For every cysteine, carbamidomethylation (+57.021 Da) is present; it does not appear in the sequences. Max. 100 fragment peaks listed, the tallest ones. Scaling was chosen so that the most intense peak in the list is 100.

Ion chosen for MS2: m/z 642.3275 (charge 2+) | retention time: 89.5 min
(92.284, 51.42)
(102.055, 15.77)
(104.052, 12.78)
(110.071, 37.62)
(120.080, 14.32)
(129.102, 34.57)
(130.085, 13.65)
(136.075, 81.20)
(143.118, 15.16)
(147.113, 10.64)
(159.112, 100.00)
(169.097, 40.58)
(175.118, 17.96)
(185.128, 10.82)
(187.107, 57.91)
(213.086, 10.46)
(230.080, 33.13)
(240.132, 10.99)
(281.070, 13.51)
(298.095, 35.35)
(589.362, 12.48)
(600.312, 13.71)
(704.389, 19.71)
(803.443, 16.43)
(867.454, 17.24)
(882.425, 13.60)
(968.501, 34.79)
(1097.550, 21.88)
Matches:
  SVETYDVTTIR [0.99]
Calculated mass: 1282.6405 Da | Mass error: -0.0 ppm | Precursor neutral mass: 1282.640 Da | Order not shown by the fragments: S1-V2, V7-I10
Peak assignments:
- a2, 159.112
- Imm-Y, 136.075
- b2, 187.107
- b2-H2O, 169.097
- y8, 968.501
- y9, 1097.550
- y6, 704.389
- y1, 175.118
- y7, 867.454
- Imm-E, 102.055
- y5, 589.362

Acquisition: Sample conditions: organism: Thalassiosira pseudonana; strain: CCMP1335; material: whole cells; treatment: zinc added (no cobalt); time: log phase; medium: EDTA-buffered trace metal seawater medium. Proteins were subjected to digestion with trypsin. Instrument for these spectra: Q Exactive.